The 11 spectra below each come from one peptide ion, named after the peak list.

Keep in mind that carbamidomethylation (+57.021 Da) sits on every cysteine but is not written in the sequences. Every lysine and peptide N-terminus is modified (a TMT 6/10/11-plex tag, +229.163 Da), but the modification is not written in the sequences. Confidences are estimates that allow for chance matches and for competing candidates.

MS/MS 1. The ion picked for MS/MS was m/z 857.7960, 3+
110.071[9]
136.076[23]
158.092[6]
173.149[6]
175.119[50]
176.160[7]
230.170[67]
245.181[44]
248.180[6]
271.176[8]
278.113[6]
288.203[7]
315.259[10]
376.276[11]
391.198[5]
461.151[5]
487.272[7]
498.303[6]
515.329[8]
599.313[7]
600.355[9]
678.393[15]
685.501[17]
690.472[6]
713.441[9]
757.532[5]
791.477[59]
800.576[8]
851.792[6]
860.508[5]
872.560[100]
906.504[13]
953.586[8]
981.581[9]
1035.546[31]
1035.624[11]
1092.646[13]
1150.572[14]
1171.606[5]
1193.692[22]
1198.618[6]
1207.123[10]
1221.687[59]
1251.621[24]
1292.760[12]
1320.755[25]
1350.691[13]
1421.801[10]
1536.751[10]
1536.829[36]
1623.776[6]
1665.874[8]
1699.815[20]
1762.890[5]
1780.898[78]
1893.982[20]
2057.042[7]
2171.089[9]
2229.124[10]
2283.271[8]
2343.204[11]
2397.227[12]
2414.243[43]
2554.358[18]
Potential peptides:
1) LGKDYGEVTDEDIYNIIR, probability 0.99
Error: +1.1 ppm | Observed mass: 2570.366 Da
Labelled peaks:
110.071[9] "?"
136.076[23] "immonium Y"
158.092[6] "y1-17"
173.149[6] "?"
175.119[50] "y1"
176.160[7] "?"
230.170[67] "intact tag"
245.181[44] "?"
248.180[6] "?"
271.176[8] "y2-17"
278.113[6] "int. YN"
288.203[7] "y2"
315.259[10] "a1"
376.276[11] "?"
391.198[5] "int. IYN"
461.151[5] "int. TDED"
487.272[7] "?"
498.303[6] "y4-17"
515.329[8] "y4"
599.313[7] "?"
600.355[9] "?"
678.393[15] "y5"
685.501[17] "?"
690.472[6] "?"
713.441[9] "?"
757.532[5] "b3"
791.477[59] "y6"
800.576[8] "?"
851.792[6] "parent-18(3+)"
860.508[5] "?"
872.560[100] "b4"
906.504[13] "y7"
953.586[8] "?"
981.581[9] "?"
1035.546[31] "y8"
1035.624[11] "b5"
1092.646[13] "b6"
1150.572[14] "y9"
1171.606[5] "?"
1193.692[22] "a7"
1198.618[6] "?"
1207.123[10] "?"
1221.687[59] "b7"
1251.621[24] "y10"
1292.760[12] "a8"
1320.755[25] "b8"
1350.691[13] "y11"
1421.801[10] "b9"
1536.751[10] "y13"
1536.829[36] "b10"
1623.776[6] "?"
1665.874[8] "b11"
1699.815[20] "y14"
1762.890[5] "b12-18"
1780.898[78] "b12"
1893.982[20] "b13"
2057.042[7] "b14"
2171.089[9] "b15"
2229.124[10] "y17"
2283.271[8] "?"
2343.204[11] "?"
2397.227[12] "?"
2414.243[43] "?"
2554.358[18] "?"

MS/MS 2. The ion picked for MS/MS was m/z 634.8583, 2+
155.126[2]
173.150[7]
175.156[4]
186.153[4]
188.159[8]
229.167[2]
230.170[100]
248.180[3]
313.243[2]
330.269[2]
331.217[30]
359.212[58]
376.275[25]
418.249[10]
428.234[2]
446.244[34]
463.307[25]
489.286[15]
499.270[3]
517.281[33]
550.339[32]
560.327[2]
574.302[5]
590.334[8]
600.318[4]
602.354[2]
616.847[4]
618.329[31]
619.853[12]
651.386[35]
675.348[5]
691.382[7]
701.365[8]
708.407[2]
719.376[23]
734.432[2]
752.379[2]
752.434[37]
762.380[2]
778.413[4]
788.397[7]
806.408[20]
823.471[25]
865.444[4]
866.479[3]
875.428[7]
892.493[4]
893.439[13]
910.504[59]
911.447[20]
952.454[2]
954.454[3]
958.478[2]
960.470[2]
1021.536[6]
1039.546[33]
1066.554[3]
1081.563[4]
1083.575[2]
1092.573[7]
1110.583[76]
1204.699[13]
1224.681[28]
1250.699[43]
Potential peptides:
1) ESATTSSK, probability 0.99
Error: -0.4 ppm | Observed mass: 1267.702 Da
Labelled peaks:
155.126[2] "?"
173.150[7] "?"
175.156[4] "?"
186.153[4] "?"
188.159[8] "?"
229.167[2] "?"
230.170[100] "intact tag"
248.180[3] "?"
313.243[2] "?"
330.269[2] "?"
331.217[30] "a1"
359.212[58] "b1"
376.275[25] "y1"
418.249[10] "a2"
428.234[2] "b2-18"
446.244[34] "b2"
463.307[25] "y2"
489.286[15] "a3"
499.270[3] "b3-18"
517.281[33] "b3"
550.339[32] "y3"
560.327[2] "?"
574.302[5] "?"
590.334[8] "a4"
600.318[4] "b4-18"
602.354[2] "?"
616.847[4] "?"
618.329[31] "b4"
619.853[12] "?"
651.386[35] "y4"
675.348[5] "?"
691.382[7] "a5"
701.365[8] "b5-18"
708.407[2] "?"
719.376[23] "b5"
734.432[2] "?"
752.379[2] "?"
752.434[37] "y5"
762.380[2] "?"
778.413[4] "a6"
788.397[7] "b6-18"
806.408[20] "b6"
823.471[25] "y6"
865.444[4] "a7"
866.479[3] "?"
875.428[7] "b7-18"
892.493[4] "y7-18"
893.439[13] "b7"
910.504[59] "y7"
911.447[20] "?"
952.454[2] "?"
954.454[3] "?"
958.478[2] "?"
960.470[2] "?"
1021.536[6] "?"
1039.546[33] "?"
1066.554[3] "?"
1081.563[4] "?"
1083.575[2] "?"
1092.573[7] "?"
1110.583[76] "?"
1204.699[13] "?"
1224.681[28] "?"
1250.699[43] "?"

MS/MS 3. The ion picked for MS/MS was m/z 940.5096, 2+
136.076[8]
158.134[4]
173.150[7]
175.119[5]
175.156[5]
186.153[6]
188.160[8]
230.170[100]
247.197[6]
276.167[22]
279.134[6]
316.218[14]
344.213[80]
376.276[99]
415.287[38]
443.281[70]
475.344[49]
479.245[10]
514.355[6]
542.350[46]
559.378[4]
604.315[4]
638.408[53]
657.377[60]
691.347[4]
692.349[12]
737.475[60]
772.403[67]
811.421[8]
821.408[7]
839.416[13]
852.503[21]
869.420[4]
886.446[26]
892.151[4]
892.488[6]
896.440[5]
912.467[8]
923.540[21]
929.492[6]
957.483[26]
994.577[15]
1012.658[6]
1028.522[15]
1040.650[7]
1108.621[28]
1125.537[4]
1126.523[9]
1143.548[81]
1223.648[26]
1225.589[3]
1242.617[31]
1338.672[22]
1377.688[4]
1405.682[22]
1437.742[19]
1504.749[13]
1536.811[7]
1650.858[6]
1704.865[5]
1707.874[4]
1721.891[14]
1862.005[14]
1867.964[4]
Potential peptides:
1) NVVDDNAADVYVK, probability 0.99
Error: -2.5 ppm | Protein's organism: Staphylococcus aureus | Observed mass: 1879.005 Da
Labelled peaks:
136.076[8] "immonium Y"
158.134[4] "?"
173.150[7] "?"
175.119[5] "?"
175.156[5] "?"
186.153[6] "?"
188.160[8] "?"
230.170[100] "intact tag"
247.197[6] "?"
276.167[22] "?"
279.134[6] "?"
316.218[14] "a1"
344.213[80] "b1"
376.276[99] "y1"
415.287[38] "a2"
443.281[70] "b2"
475.344[49] "y2"
479.245[10] "?"
514.355[6] "a3"
542.350[46] "b3"
559.378[4] "?"
604.315[4] "?"
638.408[53] "y3"
657.377[60] "b4"
691.347[4] "?"
692.349[12] "?"
737.475[60] "y4"
772.403[67] "b5"
811.421[8] "?"
821.408[7] "?"
839.416[13] "?"
852.503[21] "y5"
869.420[4] "b6-17"
886.446[26] "b6"
892.151[4] "?"
892.488[6] "?"
896.440[5] "?"
912.467[8] "?"
923.540[21] "y6"
929.492[6] "a7"
957.483[26] "b7"
994.577[15] "y7"
1012.658[6] "?"
1028.522[15] "b8"
1040.650[7] "?"
1108.621[28] "y8"
1125.537[4] "b9-18"
1126.523[9] "b9-17"
1143.548[81] "b9"
1223.648[26] "y9"
1225.589[3] "b10-17"
1242.617[31] "b10"
1338.672[22] "y10"
1377.688[4] "a11"
1405.682[22] "b11"
1437.742[19] "y11"
1504.749[13] "b12"
1536.811[7] "y12"
1650.858[6] "?"
1704.865[5] "?"
1707.874[4] "?"
1721.891[14] "?"
1862.005[14] "?"
1867.964[4] "?"

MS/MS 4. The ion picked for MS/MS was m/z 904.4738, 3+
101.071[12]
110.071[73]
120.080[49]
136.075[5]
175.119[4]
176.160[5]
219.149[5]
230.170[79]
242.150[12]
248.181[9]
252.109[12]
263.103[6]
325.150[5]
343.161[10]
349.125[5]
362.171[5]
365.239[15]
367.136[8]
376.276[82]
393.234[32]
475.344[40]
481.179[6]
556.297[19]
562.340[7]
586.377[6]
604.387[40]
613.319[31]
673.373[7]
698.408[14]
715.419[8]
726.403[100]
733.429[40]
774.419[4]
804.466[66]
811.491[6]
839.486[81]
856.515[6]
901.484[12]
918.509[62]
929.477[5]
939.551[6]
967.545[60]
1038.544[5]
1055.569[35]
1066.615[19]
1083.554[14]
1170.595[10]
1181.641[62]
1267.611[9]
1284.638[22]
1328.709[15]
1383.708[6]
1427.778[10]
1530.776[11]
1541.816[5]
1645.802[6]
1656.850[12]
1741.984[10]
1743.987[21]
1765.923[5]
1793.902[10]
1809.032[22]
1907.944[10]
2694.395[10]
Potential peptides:
1) YYGLLQVDFVNDHNAEEVK, probability 0.99
Error: -0.5 ppm | Observed mass: 2710.400 Da
Labelled peaks:
101.071[12] "immonium Q"
110.071[73] "immonium H"
120.080[49] "immonium F"
136.075[5] "immonium Y"
175.119[4] "?"
176.160[5] "?"
219.149[5] "?"
230.170[79] "intact tag"
242.150[12] "int. LQ"
248.181[9] "?"
252.109[12] "int. HN"
263.103[6] "int. DF"
325.150[5] "?"
343.161[10] "int. QVD"
349.125[5] "?"
362.171[5] "int. VDF"
365.239[15] "a1"
367.136[8] "int. NDH"
376.276[82] "y1"
393.234[32] "b1"
475.344[40] "y2"
481.179[6] "int. NDHN"
556.297[19] "b2"
562.340[7] "?"
586.377[6] "y3-18"
604.387[40] "y3"
613.319[31] "b3"
673.373[7] "?"
698.408[14] "a4"
715.419[8] "y4-18"
726.403[100] "b4"
733.429[40] "y4"
774.419[4] "?"
804.466[66] "y5"
811.491[6] "a5"
839.486[81] "b5"
856.515[6] "?"
901.484[12] "y6-17"
918.509[62] "y6"
929.477[5] "?"
939.551[6] "a6"
967.545[60] "b6"
1038.544[5] "y7-17"
1055.569[35] "y7"
1066.615[19] "b7"
1083.554[14] "?"
1170.595[10] "y8"
1181.641[62] "b8"
1267.611[9] "y9-17"
1284.638[22] "y9"
1328.709[15] "b9"
1383.708[6] "y10"
1427.778[10] "b10"
1530.776[11] "y11"
1541.816[5] "b11"
1645.802[6] "y12"
1656.850[12] "b12"
1741.984[10] "?"
1743.987[21] "?"
1765.923[5] "?"
1793.902[10] "b13"
1809.032[22] "?"
1907.944[10] "b14"
2694.395[10] "?"

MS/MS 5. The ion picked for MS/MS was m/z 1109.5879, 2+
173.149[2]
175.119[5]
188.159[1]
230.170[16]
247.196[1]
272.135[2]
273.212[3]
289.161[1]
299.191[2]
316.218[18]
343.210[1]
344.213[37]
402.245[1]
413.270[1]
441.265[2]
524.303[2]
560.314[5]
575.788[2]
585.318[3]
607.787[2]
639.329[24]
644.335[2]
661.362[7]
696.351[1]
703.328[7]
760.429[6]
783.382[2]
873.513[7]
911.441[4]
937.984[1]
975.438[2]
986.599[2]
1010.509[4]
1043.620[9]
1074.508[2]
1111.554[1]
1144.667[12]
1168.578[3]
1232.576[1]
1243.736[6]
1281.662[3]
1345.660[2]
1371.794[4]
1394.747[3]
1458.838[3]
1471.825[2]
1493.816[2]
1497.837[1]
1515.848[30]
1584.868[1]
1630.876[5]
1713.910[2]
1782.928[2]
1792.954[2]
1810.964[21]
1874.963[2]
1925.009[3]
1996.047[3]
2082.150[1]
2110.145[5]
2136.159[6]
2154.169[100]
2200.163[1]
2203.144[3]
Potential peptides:
1) NPM(ox)DGSQVTGIIVTGTINR, probability 0.99
Error: -0.6 ppm | Observed mass: 2217.161 Da
Labelled peaks:
173.149[2] "?"
175.119[5] "y1"
188.159[1] "?"
230.170[16] "intact tag"
247.196[1] "?"
272.135[2] "y2-17"
273.212[3] "?"
289.161[1] "y2"
299.191[2] "?"
316.218[18] "a1"
343.210[1] "?"
344.213[37] "b1"
402.245[1] "y3"
413.270[1] "a2"
441.265[2] "b2"
524.303[2] "b3-64"
560.314[5] "y5"
575.788[2] "?"
585.318[3] "?"
607.787[2] "?"
639.329[24] "b4-64"
644.335[2] "y6-17"
661.362[7] "y6"
696.351[1] "b5-64"
703.328[7] "b4"
760.429[6] "y7"
783.382[2] "b6-64"
873.513[7] "y8"
911.441[4] "b7-64"
937.984[1] "y18(2+)"
975.438[2] "b7"
986.599[2] "y9"
1010.509[4] "b8-64"
1043.620[9] "y10"
1074.508[2] "b8"
1111.554[1] "b9-64"
1144.667[12] "y11"
1168.578[3] "b10-64"
1232.576[1] "b10"
1243.736[6] "y12"
1281.662[3] "b11-64"
1345.660[2] "b11"
1371.794[4] "y13"
1394.747[3] "b12-64"
1458.838[3] "y14"
1471.825[2] "?"
1493.816[2] "b13-64"
1497.837[1] "y15-18"
1515.848[30] "y15"
1584.868[1] "?"
1630.876[5] "y16"
1713.910[2] "y17-64"
1782.928[2] "?"
1792.954[2] "?"
1810.964[21] "y18-64"
1874.963[2] "y18"
1925.009[3] "?"
1996.047[3] "?"
2082.150[1] "?"
2110.145[5] "?"
2136.159[6] "?"
2154.169[100] "?"
2200.163[1] "?"
2203.144[3] "?"

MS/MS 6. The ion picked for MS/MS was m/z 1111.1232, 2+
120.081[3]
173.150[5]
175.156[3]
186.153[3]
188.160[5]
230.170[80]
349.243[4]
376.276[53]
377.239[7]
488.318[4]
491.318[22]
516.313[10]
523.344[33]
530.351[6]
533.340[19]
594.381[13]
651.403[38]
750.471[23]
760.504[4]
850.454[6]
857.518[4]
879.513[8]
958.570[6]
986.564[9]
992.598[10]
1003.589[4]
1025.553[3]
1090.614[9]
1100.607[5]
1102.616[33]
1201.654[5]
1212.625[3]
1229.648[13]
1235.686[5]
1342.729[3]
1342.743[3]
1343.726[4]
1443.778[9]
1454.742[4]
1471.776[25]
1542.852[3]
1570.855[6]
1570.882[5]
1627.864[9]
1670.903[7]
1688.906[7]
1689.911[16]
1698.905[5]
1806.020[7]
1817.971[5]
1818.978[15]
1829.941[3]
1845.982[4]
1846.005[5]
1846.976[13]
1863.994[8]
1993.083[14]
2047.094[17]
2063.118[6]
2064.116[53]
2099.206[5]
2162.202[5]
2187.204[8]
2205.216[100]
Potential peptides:
1) FRPINENELEVGAFK, probability 0.99
Error: +0.4 ppm | Observed mass: 2220.232 Da
Labelled peaks:
120.081[3] "immonium F"
173.150[5] "?"
175.156[3] "?"
186.153[3] "?"
188.160[5] "?"
230.170[80] "intact tag"
349.243[4] "a1"
376.276[53] "y1"
377.239[7] "b1"
488.318[4] "?"
491.318[22] "?"
516.313[10] "b2-17"
523.344[33] "y2"
530.351[6] "?"
533.340[19] "b2"
594.381[13] "y3"
651.403[38] "y4"
750.471[23] "y5"
760.504[4] "?"
850.454[6] "?"
857.518[4] "b5"
879.513[8] "y6"
958.570[6] "a6"
986.564[9] "b6"
992.598[10] "y7"
1003.589[4] "?"
1025.553[3] "?"
1090.614[9] "?"
1100.607[5] "b7"
1102.616[33] "parent-17(2+)"
1201.654[5] "a8"
1212.625[3] "b8-17"
1229.648[13] "b8"
1235.686[5] "y9"
1342.729[3] "b9"
1342.743[3] "?"
1343.726[4] "b9 isotope"
1443.778[9] "a10"
1454.742[4] "b10-17"
1471.776[25] "b10"
1542.852[3] "a11"
1570.855[6] "b11"
1570.882[5] "?"
1627.864[9] "b12"
1670.903[7] "y13-18"
1688.906[7] "y13"
1689.911[16] "?"
1698.905[5] "b13"
1806.020[7] "?"
1817.971[5] "a14"
1818.978[15] "?"
1829.941[3] "?"
1845.982[4] "b14"
1846.005[5] "?"
1846.976[13] "?"
1863.994[8] "?"
1993.083[14] "?"
2047.094[17] "?"
2063.118[6] "?"
2064.116[53] "?"
2099.206[5] "?"
2162.202[5] "?"
2187.204[8] "?"
2205.216[100] "?"

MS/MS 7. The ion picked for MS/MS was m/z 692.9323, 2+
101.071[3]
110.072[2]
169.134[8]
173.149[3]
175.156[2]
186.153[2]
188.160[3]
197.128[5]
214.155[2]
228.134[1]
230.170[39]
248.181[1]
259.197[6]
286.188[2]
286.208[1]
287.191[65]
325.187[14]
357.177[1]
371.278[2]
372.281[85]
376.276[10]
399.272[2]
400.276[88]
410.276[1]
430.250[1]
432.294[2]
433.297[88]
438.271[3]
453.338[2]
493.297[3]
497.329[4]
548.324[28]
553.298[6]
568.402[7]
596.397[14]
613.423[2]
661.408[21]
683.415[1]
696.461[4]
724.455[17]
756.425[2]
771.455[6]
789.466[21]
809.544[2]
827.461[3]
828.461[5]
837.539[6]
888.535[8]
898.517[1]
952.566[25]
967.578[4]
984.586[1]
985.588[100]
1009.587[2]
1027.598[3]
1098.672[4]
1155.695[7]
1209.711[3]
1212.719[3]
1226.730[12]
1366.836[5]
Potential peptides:
1) GIPVQIDGK, probability 0.99
Error: +0.7 ppm | Protein's organism: Staphylococcus aureus | Observed mass: 1383.850 Da
Labelled peaks:
101.071[3] "immonium Q"
110.072[2] "?"
169.134[8] "int. PV-28"
173.149[3] "?"
175.156[2] "?"
186.153[2] "?"
188.160[3] "?"
197.128[5] "int. PV"
214.155[2] "?"
228.134[1] "int. VQ"
230.170[39] "intact tag"
248.181[1] "?"
259.197[6] "a1"
286.188[2] "?"
286.208[1] "?"
287.191[65] "b1"
325.187[14] "int. PVQ"
357.177[1] "int. QID"
371.278[2] "?"
372.281[85] "a2"
376.276[10] "y1"
399.272[2] "?"
400.276[88] "b2"
410.276[1] "?"
430.250[1] "?"
432.294[2] "?"
433.297[88] "y2"
438.271[3] "int. IPVQ"
453.338[2] "?"
493.297[3] "y7(2+)"
497.329[4] "b3"
548.324[28] "y3"
553.298[6] "int. PVQID"
568.402[7] "a4"
596.397[14] "b4"
613.423[2] "?"
661.408[21] "y4"
683.415[1] "?"
696.461[4] "a5"
724.455[17] "b5"
756.425[2] "?"
771.455[6] "y5-18"
789.466[21] "y5"
809.544[2] "a6"
827.461[3] "?"
828.461[5] "?"
837.539[6] "b6"
888.535[8] "y6"
898.517[1] "?"
952.566[25] "b7"
967.578[4] "y7-18"
984.586[1] "?"
985.588[100] "y7"
1009.587[2] "b8"
1027.598[3] "?"
1098.672[4] "y8"
1155.695[7] "?"
1209.711[3] "?"
1212.719[3] "?"
1226.730[12] "?"
1366.836[5] "?"

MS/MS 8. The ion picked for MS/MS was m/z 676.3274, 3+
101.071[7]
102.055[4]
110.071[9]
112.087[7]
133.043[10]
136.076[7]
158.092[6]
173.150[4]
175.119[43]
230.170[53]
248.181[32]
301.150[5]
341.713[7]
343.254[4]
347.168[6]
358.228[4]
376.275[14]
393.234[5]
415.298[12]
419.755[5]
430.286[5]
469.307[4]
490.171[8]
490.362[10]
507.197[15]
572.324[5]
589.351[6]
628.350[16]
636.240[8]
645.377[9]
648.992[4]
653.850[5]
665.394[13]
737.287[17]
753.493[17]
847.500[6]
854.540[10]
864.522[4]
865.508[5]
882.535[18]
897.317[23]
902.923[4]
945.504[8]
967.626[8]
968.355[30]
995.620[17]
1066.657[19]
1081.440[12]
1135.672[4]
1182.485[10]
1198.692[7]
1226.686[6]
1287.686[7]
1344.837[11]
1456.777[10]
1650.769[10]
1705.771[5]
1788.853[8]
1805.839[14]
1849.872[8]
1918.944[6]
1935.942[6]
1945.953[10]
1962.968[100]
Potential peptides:
1) M(ox)RVNVTLACTECGDR, probability 0.99
Error: +0.3 ppm | Observed mass: 2025.960 Da
Labelled peaks:
101.071[7] "?"
102.055[4] "immonium E"
110.071[9] "?"
112.087[7] "immonium R-17"
133.043[10] "immonium C(cam)"
136.076[7] "?"
158.092[6] "y1-17"
173.150[4] "?"
175.119[43] "y1"
230.170[53] "intact tag"
248.181[32] "?"
301.150[5] "?"
341.713[7] "?"
343.254[4] "?"
347.168[6] "y3"
358.228[4] "?"
376.275[14] "?"
393.234[5] "?"
415.298[12] "?"
419.755[5] "?"
430.286[5] "?"
469.307[4] "b2-64"
490.171[8] "y4-17"
490.362[10] "?"
507.197[15] "y4"
572.324[5] "?"
589.351[6] "?"
628.350[16] "?"
636.240[8] "y5"
645.377[9] "?"
648.992[4] "?"
653.850[5] "?"
665.394[13] "?"
737.287[17] "y6"
753.493[17] "?"
847.500[6] "?"
854.540[10] "?"
864.522[4] "?"
865.508[5] "?"
882.535[18] "b6-64"
897.317[23] "y7"
902.923[4] "?"
945.504[8] "?"
967.626[8] "?"
968.355[30] "y8"
995.620[17] "b7-64"
1066.657[19] "b8-64"
1081.440[12] "y9"
1135.672[4] "?"
1182.485[10] "y10"
1198.692[7] "?"
1226.686[6] "b9-64"
1287.686[7] "?"
1344.837[11] "?"
1456.777[10] "b11-64"
1650.769[10] "y14"
1705.771[5] "?"
1788.853[8] "b14-64"
1805.839[14] "?"
1849.872[8] "?"
1918.944[6] "?"
1935.942[6] "?"
1945.953[10] "?"
1962.968[100] "?"

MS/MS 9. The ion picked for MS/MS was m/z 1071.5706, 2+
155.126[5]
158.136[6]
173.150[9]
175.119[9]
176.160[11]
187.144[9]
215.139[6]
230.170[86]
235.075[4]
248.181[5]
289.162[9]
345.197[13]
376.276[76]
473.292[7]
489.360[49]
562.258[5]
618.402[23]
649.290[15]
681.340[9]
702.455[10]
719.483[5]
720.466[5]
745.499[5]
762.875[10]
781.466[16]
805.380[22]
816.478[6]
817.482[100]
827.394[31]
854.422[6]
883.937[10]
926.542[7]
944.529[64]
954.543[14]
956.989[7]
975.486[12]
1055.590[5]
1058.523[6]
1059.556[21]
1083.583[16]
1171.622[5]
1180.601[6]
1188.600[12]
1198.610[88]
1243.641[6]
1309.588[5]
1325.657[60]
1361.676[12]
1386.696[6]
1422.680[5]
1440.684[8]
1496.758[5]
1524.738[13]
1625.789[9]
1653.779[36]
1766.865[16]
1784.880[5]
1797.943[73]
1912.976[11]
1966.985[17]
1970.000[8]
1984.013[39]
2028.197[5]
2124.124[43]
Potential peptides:
1) DKDHEDYYEIK, probability 0.99
Error: +0.8 ppm | Observed mass: 2141.127 Da
Labelled peaks:
155.126[5] "?"
158.136[6] "?"
173.150[9] "?"
175.119[9] "?"
176.160[11] "?"
187.144[9] "?"
215.139[6] "?"
230.170[86] "intact tag"
235.075[4] "?"
248.181[5] "?"
289.162[9] "?"
345.197[13] "b1"
376.276[76] "y1"
473.292[7] "int. KD"
489.360[49] "y2"
562.258[5] "?"
618.402[23] "y3"
649.290[15] "?"
681.340[9] "b7(2+)"
702.455[10] "b2"
719.483[5] "?"
720.466[5] "?"
745.499[5] "?"
762.875[10] "b8(2+)"
781.466[16] "y4"
805.380[22] "?"
816.478[6] "?"
817.482[100] "b3"
827.394[31] "b9(2+)"
854.422[6] "?"
883.937[10] "b10(2+)"
926.542[7] "a4"
944.529[64] "y5"
954.543[14] "b4"
956.989[7] "?"
975.486[12] "?"
1055.590[5] "a5"
1058.523[6] "?"
1059.556[21] "y6"
1083.583[16] "b5"
1171.622[5] "?"
1180.601[6] "b6-18"
1188.600[12] "y7"
1198.610[88] "b6"
1243.641[6] "?"
1309.588[5] "?"
1325.657[60] "y8"
1361.676[12] "b7"
1386.696[6] "?"
1422.680[5] "y9-18"
1440.684[8] "y9"
1496.758[5] "?"
1524.738[13] "b8"
1625.789[9] "a9"
1653.779[36] "b9"
1766.865[16] "b10"
1784.880[5] "?"
1797.943[73] "y10"
1912.976[11] "?"
1966.985[17] "?"
1970.000[8] "?"
1984.013[39] "?"
2028.197[5] "?"
2124.124[43] "?"

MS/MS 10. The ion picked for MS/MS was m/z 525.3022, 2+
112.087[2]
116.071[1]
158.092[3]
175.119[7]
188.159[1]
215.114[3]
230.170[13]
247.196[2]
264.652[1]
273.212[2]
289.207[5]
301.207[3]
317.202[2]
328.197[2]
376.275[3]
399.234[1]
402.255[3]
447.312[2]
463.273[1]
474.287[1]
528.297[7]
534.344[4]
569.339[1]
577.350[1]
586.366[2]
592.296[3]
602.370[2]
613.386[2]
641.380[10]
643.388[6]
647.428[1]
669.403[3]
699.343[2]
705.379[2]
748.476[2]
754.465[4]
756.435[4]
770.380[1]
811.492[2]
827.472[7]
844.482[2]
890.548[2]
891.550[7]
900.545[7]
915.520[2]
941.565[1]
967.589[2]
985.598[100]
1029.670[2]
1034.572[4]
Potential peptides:
1) SM(ox)QLLGR, probability 0.90
Error: -0.3 ppm | Observed mass: 1048.590 Da
Labelled peaks:
112.087[2] "immonium R-17"
116.071[1] "?"
158.092[3] "y1-17"
175.119[7] "y1"
188.159[1] "?"
215.114[3] "y2-17"
230.170[13] "intact tag"
247.196[2] "?"
264.652[1] "?"
273.212[2] "?"
289.207[5] "a1"
301.207[3] "?"
317.202[2] "b1"
328.197[2] "y3-17"
376.275[3] "?"
399.234[1] "?"
402.255[3] "?"
447.312[2] "?"
463.273[1] "?"
474.287[1] "?"
528.297[7] "b3-64"
534.344[4] "?"
569.339[1] "y5-17"
577.350[1] "?"
586.366[2] "y5"
592.296[3] "b3"
602.370[2] "?"
613.386[2] "?"
641.380[10] "b4-64"
643.388[6] "?"
647.428[1] "?"
669.403[3] "y6-64"
699.343[2] "?"
705.379[2] "b4"
748.476[2] "?"
754.465[4] "b5-64"
756.435[4] "?"
770.380[1] "?"
811.492[2] "?"
827.472[7] "?"
844.482[2] "?"
890.548[2] "?"
891.550[7] "?"
900.545[7] "?"
915.520[2] "?"
941.565[1] "?"
967.589[2] "?"
985.598[100] "?"
1029.670[2] "?"
1034.572[4] "?"

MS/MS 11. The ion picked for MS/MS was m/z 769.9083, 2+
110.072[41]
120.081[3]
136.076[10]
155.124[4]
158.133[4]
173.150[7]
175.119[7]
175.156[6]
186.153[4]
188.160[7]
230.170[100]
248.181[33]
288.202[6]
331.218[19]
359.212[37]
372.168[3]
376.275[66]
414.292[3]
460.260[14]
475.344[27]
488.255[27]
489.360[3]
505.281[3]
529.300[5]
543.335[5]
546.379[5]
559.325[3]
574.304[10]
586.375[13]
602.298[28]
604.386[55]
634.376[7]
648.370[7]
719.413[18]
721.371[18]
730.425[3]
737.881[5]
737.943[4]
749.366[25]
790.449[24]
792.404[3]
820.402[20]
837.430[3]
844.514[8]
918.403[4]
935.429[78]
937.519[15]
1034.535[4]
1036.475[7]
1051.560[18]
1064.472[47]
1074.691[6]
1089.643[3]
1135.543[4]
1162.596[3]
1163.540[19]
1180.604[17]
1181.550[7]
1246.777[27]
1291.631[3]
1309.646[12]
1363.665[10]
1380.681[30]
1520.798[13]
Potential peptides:
1) EENFADEVK, probability 0.99
Error: -0.6 ppm | Protein's organism: Staphylococcus aureus | Observed mass: 1537.802 Da
Labelled peaks:
110.072[41] "?"
120.081[3] "immonium F"
136.076[10] "?"
155.124[4] "?"
158.133[4] "?"
173.150[7] "?"
175.119[7] "?"
175.156[6] "?"
186.153[4] "?"
188.160[7] "?"
230.170[100] "intact tag"
248.181[33] "?"
288.202[6] "?"
331.218[19] "a1"
359.212[37] "b1"
372.168[3] "?"
376.275[66] "y1"
414.292[3] "?"
460.260[14] "a2"
475.344[27] "y2"
488.255[27] "b2"
489.360[3] "?"
505.281[3] "?"
529.300[5] "?"
543.335[5] "?"
546.379[5] "?"
559.325[3] "?"
574.304[10] "a3"
586.375[13] "y3-18"
602.298[28] "b3"
604.386[55] "y3"
634.376[7] "?"
648.370[7] "?"
719.413[18] "y4"
721.371[18] "a4"
730.425[3] "?"
737.881[5] "?"
737.943[4] "?"
749.366[25] "b4"
790.449[24] "y5"
792.404[3] "a5"
820.402[20] "b5"
837.430[3] "?"
844.514[8] "?"
918.403[4] "b6-17"
935.429[78] "b6"
937.519[15] "y6"
1034.535[4] "y7-17"
1036.475[7] "a7"
1051.560[18] "y7"
1064.472[47] "b7"
1074.691[6] "?"
1089.643[3] "?"
1135.543[4] "a8"
1162.596[3] "y8-18"
1163.540[19] "b8"
1180.604[17] "y8"
1181.550[7] "?"
1246.777[27] "?"
1291.631[3] "?"
1309.646[12] "?"
1363.665[10] "?"
1380.681[30] "?"
1520.798[13] "?"

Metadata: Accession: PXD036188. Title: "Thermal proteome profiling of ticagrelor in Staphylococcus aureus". The specimen is from Staphylococcus aureus. Digestion protease: trypsin. Spectra from Q Exactive.